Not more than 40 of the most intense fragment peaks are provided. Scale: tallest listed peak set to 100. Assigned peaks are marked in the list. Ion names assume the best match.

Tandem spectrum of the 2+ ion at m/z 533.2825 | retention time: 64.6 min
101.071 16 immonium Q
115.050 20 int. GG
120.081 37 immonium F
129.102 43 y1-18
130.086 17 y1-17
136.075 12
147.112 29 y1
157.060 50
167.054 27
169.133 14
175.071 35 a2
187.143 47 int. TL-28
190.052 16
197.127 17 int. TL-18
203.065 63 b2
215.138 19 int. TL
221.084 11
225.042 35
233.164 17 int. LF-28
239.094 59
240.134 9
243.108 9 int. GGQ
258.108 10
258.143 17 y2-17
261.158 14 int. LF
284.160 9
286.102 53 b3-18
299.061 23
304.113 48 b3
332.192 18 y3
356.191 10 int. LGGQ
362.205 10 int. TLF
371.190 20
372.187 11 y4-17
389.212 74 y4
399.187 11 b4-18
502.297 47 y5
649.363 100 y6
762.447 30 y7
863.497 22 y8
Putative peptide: SDTLFLGGQK, probability 0.99
Mods: none; Formula: C47H76N12O16; Calculated mass: 1064.5502 Da; Explained intensity: 74%; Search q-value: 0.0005; Protein: T-complex protein 1 subunit alpha (DASC09_004900, A0AAV5QFC7); Position in protein: 10-19; Precursor neutral mass: 1064.550 Da; Residues whose order the peaks leave open: S1-D2, G8-Q9

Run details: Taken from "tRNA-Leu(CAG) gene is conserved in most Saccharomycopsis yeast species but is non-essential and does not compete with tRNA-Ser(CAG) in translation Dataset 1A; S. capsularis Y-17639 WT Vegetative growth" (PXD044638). Material from Saccharomycopsis capsularis was analysed. Sample conditions: strain: NRRL Y-17639; genotype: wild type; material: cells; medium: YPD agar; time: vegetative growth, 3 days. Protease for the digest: trypsin. The peptide ions were fragmented by HCD; the mass spectrometer was Q Exactive.